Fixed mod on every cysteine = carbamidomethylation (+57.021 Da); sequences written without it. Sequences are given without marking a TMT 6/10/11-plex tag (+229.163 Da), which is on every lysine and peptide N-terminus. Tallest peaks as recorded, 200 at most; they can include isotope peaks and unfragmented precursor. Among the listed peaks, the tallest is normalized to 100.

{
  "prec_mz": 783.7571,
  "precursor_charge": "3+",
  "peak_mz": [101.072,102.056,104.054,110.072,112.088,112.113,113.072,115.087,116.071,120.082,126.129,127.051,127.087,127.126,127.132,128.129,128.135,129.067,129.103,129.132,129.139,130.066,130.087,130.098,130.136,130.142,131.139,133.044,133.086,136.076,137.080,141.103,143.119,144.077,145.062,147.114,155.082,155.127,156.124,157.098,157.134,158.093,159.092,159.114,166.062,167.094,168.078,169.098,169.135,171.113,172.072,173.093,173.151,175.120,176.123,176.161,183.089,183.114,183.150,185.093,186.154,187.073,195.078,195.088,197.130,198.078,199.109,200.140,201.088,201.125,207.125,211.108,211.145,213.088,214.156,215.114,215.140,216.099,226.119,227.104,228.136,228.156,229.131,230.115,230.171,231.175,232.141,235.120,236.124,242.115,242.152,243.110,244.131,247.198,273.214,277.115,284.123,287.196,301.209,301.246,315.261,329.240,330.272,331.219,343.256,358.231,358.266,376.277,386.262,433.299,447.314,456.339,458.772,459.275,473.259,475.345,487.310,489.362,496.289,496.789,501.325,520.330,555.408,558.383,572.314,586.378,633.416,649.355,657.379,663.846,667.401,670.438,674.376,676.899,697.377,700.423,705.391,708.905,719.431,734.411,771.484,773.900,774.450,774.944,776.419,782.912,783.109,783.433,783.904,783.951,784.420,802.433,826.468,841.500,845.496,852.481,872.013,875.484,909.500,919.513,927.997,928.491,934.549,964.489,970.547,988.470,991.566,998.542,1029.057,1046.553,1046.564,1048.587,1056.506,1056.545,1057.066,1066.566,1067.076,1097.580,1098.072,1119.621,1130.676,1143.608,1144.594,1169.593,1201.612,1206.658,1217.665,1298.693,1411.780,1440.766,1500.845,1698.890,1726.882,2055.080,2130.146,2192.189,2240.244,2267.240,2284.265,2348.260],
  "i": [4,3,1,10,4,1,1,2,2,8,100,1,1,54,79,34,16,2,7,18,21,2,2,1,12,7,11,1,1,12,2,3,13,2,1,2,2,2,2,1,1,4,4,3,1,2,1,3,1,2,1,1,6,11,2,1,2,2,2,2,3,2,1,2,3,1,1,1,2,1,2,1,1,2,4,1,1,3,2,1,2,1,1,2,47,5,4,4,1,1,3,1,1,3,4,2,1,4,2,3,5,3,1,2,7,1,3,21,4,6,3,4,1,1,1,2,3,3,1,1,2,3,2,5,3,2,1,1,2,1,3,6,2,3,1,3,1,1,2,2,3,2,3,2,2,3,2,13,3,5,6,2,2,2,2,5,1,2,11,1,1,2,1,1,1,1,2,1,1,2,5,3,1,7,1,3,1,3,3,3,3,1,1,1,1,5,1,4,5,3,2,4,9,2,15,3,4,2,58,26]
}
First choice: IIVDTYGGASPHGGGAFSGK 0.99
Modified residues: only the fixed ones; Calculated monoisotopic mass: 2348.2530 Da; Precursor mass error: -1.5 ppm; Share of listed intensity explained: 54%; Bond coverage: 17 of 19; Species: Cupriavidus necator; Order not shown by the fragments: G14-A16
Marked peaks:
110.07: imm H
120.08: imm F
126.13: reporter
127.13: reporter
127.13: reporter
128.13: reporter
128.14: reporter
129.13: reporter
129.14: reporter
130.14: reporter
130.14: reporter
131.14: reporter
136.08: imm Y
137.08: imm Y M+1
172.07: int GGG
216.10: int GAS
230.17: whole tag
231.18: whole tag M+1
243.11: int GGGA
315.26: a1
343.26: b1
358.27: y1-H2O
376.28: y1
433.30: y2
456.34: b2
520.33: y3
555.41: b3
572.31: y10++
667.40: y4
670.44: b4
771.48: b5
852.48: y7
909.50: y8
934.55: b6
991.57: b7
1046.55: y9
1048.59: b8
1119.62: b9
1143.61: y10
1206.66: b10
1440.77: b12

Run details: The sample was sourced from Cupriavidus necator H16. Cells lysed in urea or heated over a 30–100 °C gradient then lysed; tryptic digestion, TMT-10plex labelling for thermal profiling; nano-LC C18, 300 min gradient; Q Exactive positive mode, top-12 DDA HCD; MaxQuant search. Conditions of this sample: strain: H16; material: cells. Protease for the digest: trypsin. The instrument used was Q Exactive. Note that fragments of known charge are reported as if singly charged.